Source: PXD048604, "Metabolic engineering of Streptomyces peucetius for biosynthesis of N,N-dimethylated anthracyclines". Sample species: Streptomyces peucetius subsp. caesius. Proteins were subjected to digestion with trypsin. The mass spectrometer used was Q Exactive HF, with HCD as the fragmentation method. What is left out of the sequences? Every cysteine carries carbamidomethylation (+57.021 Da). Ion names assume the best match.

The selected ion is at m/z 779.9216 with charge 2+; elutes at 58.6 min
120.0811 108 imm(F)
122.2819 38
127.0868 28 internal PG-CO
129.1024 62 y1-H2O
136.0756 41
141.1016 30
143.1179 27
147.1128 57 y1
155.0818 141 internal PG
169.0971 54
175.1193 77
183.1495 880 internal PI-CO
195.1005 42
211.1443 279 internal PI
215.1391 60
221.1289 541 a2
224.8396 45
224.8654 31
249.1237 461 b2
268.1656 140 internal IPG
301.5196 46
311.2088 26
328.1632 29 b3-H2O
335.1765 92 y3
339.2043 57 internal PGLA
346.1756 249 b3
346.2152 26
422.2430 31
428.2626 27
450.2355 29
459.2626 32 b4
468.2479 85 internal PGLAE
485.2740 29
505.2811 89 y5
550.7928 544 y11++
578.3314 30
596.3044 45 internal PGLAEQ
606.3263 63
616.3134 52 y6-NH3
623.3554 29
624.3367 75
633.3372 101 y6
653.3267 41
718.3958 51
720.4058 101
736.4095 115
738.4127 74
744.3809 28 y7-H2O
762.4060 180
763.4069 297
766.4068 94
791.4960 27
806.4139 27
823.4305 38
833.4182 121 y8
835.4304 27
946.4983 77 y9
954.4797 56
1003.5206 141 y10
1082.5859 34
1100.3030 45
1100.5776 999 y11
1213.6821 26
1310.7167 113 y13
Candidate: TFPIPGLAEQGIGMK
Chance of being right: 0.99
Share of listed intensity explained: 73%
Bond coverage: 10 of 14
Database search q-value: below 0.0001
Precursor neutral mass: 1557.829 Da
Residues whose order the peaks leave open: T1-F2, A8-E9, G11-I12, G13-M14